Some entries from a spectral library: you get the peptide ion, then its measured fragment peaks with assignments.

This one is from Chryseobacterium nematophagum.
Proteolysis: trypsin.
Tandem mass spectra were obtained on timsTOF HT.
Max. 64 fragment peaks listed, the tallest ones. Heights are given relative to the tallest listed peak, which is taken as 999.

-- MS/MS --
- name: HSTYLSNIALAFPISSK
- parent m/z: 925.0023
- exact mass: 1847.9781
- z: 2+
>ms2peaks
1848.991, 999 p | 1830.980, 88 | 531.317, 57 y5 | 786.396, 56 | 501.278, 39 | 1849.918, 33 | 1846.901, 32 | 729.372, 27 |
678.383, 27 y6 | 1147.492, 27 | 933.547, 26 y9 | 1260.576, 24 | 749.427, 24 y7 | 1304.577, 23 | 1171.616, 22 b11 | 1100.575, 21 b10 |
1831.942, 21 | 987.502, 21 b9 | 1373.656, 20 | 1002.472, 20 | 1318.676, 20 b12 | 901.423, 19 | 602.290, 18 b5 | 532.312, 18 |
915.469, 18 | 321.175, 17 y3 | 1472.728, 17 | 803.369, 17 b7 | 345.159, 16 | 1073.503, 15 | 489.212, 15 b4 | 773.362, 14 |
862.508, 14 | 1144.547, 14 | 1160.673, 13 y11 | 1247.691, 12 y12 | 1318.663, 12 | 785.359, 12 b7-H2O | 862.500, 11 y8 | 1833.894, 11
Confidence in the match: high, 99%

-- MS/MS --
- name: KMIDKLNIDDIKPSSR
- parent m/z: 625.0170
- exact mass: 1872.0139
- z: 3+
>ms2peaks
1873.025, 999 p | 1248.594, 738 | 1856.009, 210 | 1744.935, 163 | 754.386, 153 | 446.238, 151 y4 | 1248.633, 147 | 1613.893, 129 y14 |
811.407, 121 | 1744.927, 112 y15 | 1023.484, 88 | 1186.620, 76 | 1385.765, 71 y12 | 540.757, 67 | 1500.807, 66 y13 | 657.325, 66 |
541.266, 57 | 811.393, 56 | 1874.862, 56 | 657.339, 54 | 438.197, 54 | 574.332, 52 y5 | 802.438, 51 y7 | 1500.785, 49 |
1856.966, 47 | 1230.590, 45 | 688.825, 40 | 1143.603, 39 | 917.474, 38 y8 | 750.325, 37 | 1854.856, 36 | 926.436, 34 |
731.383, 33 | 1186.614, 32 b10 | 757.042, 32 | 1080.491, 31 | 1190.561, 31 | 611.302, 30 | 687.750, 29 | 378.202, 29 |
610.796, 28 | 1587.741, 27 | 597.799, 26 | 601.329, 26 | 602.531, 26 | 701.406, 25 | 729.435, 25 b6 | 759.309, 25 |
684.325, 24 | 1870.926, 24 | 637.358, 23 | 404.657, 23 | 1030.558, 23 y9 | 603.280, 22 | 636.356, 22 | 670.805, 22 |
750.923, 22 | 813.400, 22 | 807.905, 22 | 743.340, 22 | 299.716, 21 | 488.263, 21 | 478.239, 21 | 566.532, 21
Confidence in the match: high, 99%

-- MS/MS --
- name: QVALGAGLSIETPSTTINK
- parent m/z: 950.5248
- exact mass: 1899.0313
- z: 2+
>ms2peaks
1882.037, 999 | 760.420, 735 y7 | 1899.981, 520 | 1900.902, 500 | 1902.053, 458 | 710.420, 429 b8 | 1360.737, 395 y13 | 990.509, 389 y9 |
1902.934, 384 | 1898.915, 359 | 559.356, 339 | 1190.621, 312 y11 | 597.334, 303 b7 | 1103.590, 296 y10 | 452.252, 288 b5-NH3 | 1884.882, 270 |
412.258, 265 b4 | 1488.785, 263 y15 | 861.472, 253 y8 | 1140.633, 248 b12 | 1884.011, 236 | 1672.913, 225 y17 | 1898.838, 215 | 861.462, 205 |
475.288, 186 y4 | 779.429, 170 b9-H2O | 1191.639, 166 | 797.445, 164 b9 | 1601.886, 163 y16 | 658.307, 159 | 446.276, 148 | 299.169, 146 |
845.405, 142 | 835.949, 140 | 1864.995, 140 | 1489.808, 137 | 1359.627, 136 | 1122.617, 132 b12-H2O | 523.289, 120 b6-NH3 | 540.313, 119 b6 |
299.174, 117 b3 | 341.179, 116 | 261.152, 115 y2 | 793.461, 108 | 910.538, 107 b10 | 956.523, 106 | 469.280, 106 b5 | 693.396, 101 b8-NH3 |
692.403, 101 b8-H2O | 1749.981, 100 | 892.530, 99 b10-H2O | 733.459, 94 | 1140.612, 92 | 1039.582, 89 b11 | 581.311, 88 | 580.308, 84 b7-NH3 |
800.406, 83 | 1104.611, 81 | 843.440, 75 | 374.241, 73 y3 | 481.281, 72 | 345.220, 70 | 1460.701, 70 | 741.412, 68
Confidence in the match: high, 99%

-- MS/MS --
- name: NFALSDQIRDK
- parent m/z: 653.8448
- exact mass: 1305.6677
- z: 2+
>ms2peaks
1306.679, 999 p | 861.440, 670 y7 | 1045.570, 439 y9 | 974.531, 371 y8 | 333.155, 242 b3 | 659.382, 210 y5 | 645.327, 165 p-NH3++ | 1192.639, 152 y10 |
774.413, 143 y6 | 523.290, 109 y9++ | 1202.612, 100 | 862.455, 93 | 262.117, 82 b2 | 1201.630, 70 | 234.123, 67 a2 | 487.769, 63 y8++ |
547.276, 49 | 1044.529, 49 | 1177.581, 48 | 472.276, 47 | 1093.520, 44 | 1305.754, 44 | 1271.618, 40 | 316.129, 39 b3-NH3 |
539.803, 37 | 917.467, 37 | 846.434, 37 | 645.856, 36 | 843.425, 36 y7-H2O | 972.563, 35 | 418.242, 34 y3 | 861.413, 33 |
826.398, 32 | 531.323, 31 y4 | 646.342, 31 | 1029.541, 30 y9-NH3 isotope | 628.315, 30 | 315.145, 29 b3-H2O | 516.254, 29 b5-NH3 | 837.372, 29 |
579.303, 29 | 861.475, 28 | 603.323, 28 | 643.361, 27 | 402.218, 27 | 305.161, 27 a3 | 775.407, 26 | 597.809, 26 |
1028.546, 25 y9-NH3 | 418.249, 24 | 235.110, 24 | 533.280, 24 b5 | 733.147, 23 | 631.339, 23 | 757.383, 22 y6-NH3 | 587.824, 22 y10-H2O++ |
723.378, 22 | 413.716, 22 | 586.972, 21 | 1095.535, 21 | 533.300, 21 | 605.289, 21 | 734.353, 21 | 505.227, 20
Confidence in the match: high, 99%

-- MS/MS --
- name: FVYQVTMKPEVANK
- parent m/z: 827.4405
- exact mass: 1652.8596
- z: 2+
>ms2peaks
1653.871, 999 p | 1407.739, 156 | 1017.541, 132 y9 | 657.358, 112 y6 | 704.369, 97 y12++ | 1116.610, 75 y10 | 1244.667, 73 y11 | 704.374, 66 |
538.265, 59 b4 | 785.452, 57 y7 | 1635.858, 49 | 916.496, 36 y8 | 1506.800, 31 y13 | 637.338, 27 b5 | 410.206, 24 b3 | 292.128, 24 |
869.426, 23 b7 | 720.374, 22 b6-H2O | 609.342, 21 a5 | 1407.729, 19 y12 | 431.262, 18 y4 | 1371.692, 17 | 851.414, 17 b7-H2O | 686.348, 16 |
1227.641, 15 y11-NH3 | 427.234, 15 | 391.196, 15 internal-VYQ | 738.379, 14 b6 | 1654.809, 14 | 999.522, 13 y9-H2O | 639.317, 13 | 997.516, 13 b8 |
1117.596, 13 | 623.281, 12 | 1374.695, 11 | 613.837, 11 y11-H2O++ | 825.397, 10 | 1393.726, 10 b12
Confidence in the match: high, 99%